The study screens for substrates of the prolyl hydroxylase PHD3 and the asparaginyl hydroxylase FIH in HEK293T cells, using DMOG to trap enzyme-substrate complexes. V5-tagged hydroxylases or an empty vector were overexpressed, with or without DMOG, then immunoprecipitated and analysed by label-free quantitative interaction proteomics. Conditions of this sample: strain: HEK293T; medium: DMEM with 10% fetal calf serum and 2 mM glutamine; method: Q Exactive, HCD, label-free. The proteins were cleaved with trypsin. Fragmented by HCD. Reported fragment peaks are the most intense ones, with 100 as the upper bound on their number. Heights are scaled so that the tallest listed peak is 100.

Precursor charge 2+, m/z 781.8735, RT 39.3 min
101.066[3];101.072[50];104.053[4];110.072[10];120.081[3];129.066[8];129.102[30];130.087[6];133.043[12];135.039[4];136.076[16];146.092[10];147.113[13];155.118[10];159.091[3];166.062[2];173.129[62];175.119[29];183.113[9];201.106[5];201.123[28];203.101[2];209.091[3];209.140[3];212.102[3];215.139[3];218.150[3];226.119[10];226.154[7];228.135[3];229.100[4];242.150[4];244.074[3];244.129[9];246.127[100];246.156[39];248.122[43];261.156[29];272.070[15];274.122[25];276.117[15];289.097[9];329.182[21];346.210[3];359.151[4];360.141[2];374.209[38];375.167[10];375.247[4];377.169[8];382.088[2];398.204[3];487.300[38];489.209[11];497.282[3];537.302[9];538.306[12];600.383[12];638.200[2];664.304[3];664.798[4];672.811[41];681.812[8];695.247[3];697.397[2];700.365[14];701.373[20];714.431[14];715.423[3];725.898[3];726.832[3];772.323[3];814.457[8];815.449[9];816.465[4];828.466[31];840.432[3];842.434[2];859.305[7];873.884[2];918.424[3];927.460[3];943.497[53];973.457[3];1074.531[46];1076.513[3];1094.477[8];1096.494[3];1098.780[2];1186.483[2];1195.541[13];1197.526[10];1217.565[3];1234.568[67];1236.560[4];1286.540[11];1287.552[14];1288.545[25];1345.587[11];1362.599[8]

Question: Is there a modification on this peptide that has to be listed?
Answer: Yes, the peptide carries carbamidomethylation on C4.

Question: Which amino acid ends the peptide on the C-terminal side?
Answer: That is arginine (R).

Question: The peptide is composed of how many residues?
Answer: Peptide length = 13 residues.

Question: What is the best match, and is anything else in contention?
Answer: SLQC(cam)MDNNLLQAR (0.99)

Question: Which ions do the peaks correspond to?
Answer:
y1: 175.119
y2: 246.156
y3: 374.209
y4: 487.300
y5: 600.383
y6: 714.431
y7: 828.466
y8: 943.497
y9: 1074.531
y10: 1234.568
y11++: 681.812
b2: 201.123
b3: 329.182
b4: 489.209
y6-NH3: 697.397
y11-NH3: 1345.587
y11-H2O++: 672.811
b2-H2O: 183.113
a2: 173.129
int(NL): 228.135
int(LQ): 242.150
int(QC(cam)): 289.097
imm. Q: 101.072
imm. M: 104.053
imm. C(cam): 133.043

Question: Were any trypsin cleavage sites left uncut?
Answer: Missed cleavages: none.